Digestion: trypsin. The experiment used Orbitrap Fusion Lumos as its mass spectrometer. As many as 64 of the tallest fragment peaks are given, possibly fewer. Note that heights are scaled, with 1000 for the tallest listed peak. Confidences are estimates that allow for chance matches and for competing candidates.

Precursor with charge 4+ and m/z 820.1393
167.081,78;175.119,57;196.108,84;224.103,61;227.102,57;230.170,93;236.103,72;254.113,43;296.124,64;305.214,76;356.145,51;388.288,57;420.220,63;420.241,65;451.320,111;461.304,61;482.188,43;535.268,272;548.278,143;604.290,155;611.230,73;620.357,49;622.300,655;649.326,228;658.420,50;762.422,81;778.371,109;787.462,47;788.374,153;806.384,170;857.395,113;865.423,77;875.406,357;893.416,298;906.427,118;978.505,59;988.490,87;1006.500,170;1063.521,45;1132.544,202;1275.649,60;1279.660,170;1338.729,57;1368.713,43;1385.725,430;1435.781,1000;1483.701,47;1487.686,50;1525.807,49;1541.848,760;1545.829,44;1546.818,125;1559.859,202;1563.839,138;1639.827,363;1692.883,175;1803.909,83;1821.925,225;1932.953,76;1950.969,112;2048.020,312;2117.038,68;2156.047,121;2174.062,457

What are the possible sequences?
[TMTpro]-DDSPSSLGS[Phospho]PEEEQPK[TMTpro]QETGASASR - 99%

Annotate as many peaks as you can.
1435.781 -> y11+; 622.300 -> b3+; 2174.062 -> y18-H3PO4+; 875.406 -> b6-H2O+; 2048.020 -> y16+; 893.416 -> b6+; 535.268 -> b2+; 649.326 -> y7+; 1821.925 -> y14+; 1132.544 -> b9-H3PO4+; 1692.883 -> y13+; 806.384 -> b5+; 1006.500 -> b7+; 604.290 -> b3-H2O+; 788.374 -> b5-H2O+; 548.278 -> y6+; 1563.839 -> y12+; 1546.818 -> y12-NH3+; 906.427 -> y9+; 1950.969 -> y15+; 778.371 -> y8+; 988.490 -> b7-H2O+; 1803.909 -> y14-H2O+; 865.423 -> a6+; 305.214 -> tag ion; 1932.953 -> y15-H2O+; 2117.038 -> y17-H3PO4+; 420.241 -> b1+; 420.220 -> y4+; 978.505 -> a7+; 1338.729 -> y10+; 175.119 -> y1+; 227.102 -> internal PE; 356.145 -> internal PEE; 1487.686 -> b12-H3PO4+; 658.420 -> internal QPK[TMTpro]; 787.462 -> internal EQPK[TMTpro]; 1063.521 -> b8+; 1545.829 -> y12-H2O+

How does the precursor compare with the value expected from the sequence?
From the calculated m/z, 820.1393, an error of 0.0 ppm follows.

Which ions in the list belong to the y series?
y1, y4, y6, y7, y8, y9, y10, y11, y12, y13, y14, y15 and y16.